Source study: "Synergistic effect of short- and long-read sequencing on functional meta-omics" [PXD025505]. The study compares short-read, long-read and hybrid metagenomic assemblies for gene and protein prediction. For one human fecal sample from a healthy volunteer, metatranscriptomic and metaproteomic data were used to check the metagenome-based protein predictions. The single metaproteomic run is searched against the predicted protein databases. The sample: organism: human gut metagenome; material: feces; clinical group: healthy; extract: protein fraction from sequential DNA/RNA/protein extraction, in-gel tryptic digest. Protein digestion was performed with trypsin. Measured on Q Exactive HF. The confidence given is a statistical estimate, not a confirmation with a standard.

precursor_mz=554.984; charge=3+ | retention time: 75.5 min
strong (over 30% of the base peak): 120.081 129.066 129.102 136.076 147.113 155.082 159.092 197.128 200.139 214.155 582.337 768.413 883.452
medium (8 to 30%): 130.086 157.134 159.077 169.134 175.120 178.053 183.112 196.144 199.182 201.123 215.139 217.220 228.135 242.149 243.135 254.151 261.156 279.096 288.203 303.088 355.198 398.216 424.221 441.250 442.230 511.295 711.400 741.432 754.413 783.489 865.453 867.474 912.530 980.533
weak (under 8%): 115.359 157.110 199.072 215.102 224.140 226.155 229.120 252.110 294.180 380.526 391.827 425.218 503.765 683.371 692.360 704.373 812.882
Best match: QIPGVTSIVWALHNK
Conf.: 99%
Other candidates: none close
Modified residues: none
Matched intensity: 35%
Cleavages seen: 9 of 14
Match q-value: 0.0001
Neutral mass: 1661.930 Da
Residues the ladder does not order: Q1-I2, P3-S7
What each peak is:
a2	214.155
y6	768.413
y1-H2O	129.102
y5	582.337
imm(W)	159.092
y1	147.113
y3	398.216
y7	867.474
int(PGV)	254.151
y13^2+	711.400
y1-NH3	130.086
y4	511.295
y2	261.156
b2	242.149
int(PGVTS)	442.230
int(PGVT)	355.198
b7	683.371
b2-H2O	224.140